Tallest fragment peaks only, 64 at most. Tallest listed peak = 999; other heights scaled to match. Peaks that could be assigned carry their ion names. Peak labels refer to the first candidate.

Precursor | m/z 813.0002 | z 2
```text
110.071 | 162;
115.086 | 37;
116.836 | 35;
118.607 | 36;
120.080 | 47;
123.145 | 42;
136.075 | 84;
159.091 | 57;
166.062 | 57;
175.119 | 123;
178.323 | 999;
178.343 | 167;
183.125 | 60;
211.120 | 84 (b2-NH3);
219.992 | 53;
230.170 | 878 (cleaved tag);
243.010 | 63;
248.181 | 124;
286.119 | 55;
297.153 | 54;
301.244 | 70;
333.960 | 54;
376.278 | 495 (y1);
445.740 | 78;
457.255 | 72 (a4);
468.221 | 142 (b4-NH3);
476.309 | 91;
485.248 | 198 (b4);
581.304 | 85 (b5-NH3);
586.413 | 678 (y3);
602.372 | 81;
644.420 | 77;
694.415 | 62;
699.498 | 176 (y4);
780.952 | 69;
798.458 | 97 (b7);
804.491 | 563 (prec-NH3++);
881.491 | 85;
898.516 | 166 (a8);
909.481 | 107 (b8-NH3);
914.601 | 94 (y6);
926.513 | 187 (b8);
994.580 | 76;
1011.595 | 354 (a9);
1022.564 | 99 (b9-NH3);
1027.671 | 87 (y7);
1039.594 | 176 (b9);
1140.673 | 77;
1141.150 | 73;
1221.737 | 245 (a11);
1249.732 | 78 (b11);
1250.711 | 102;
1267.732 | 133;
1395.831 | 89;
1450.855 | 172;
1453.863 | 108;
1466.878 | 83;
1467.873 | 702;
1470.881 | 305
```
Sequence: RAQEILSQLPIK(+229.16)
Probability: 0.99
Chemical formula: C70[13C]4H130N19[15N]O20 | Error: -1.0 ppm | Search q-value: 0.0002 | Neutral mass: 1623.986 Da | Residues the ladder does not order: R1-E4, P10-I11

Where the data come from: The analysed material came from Homo sapiens. Sample details: material: cultured cells. The peptides come from proteins digested with trypsin. MS instrument: Orbitrap Fusion Lumos | fragmentation: HCD.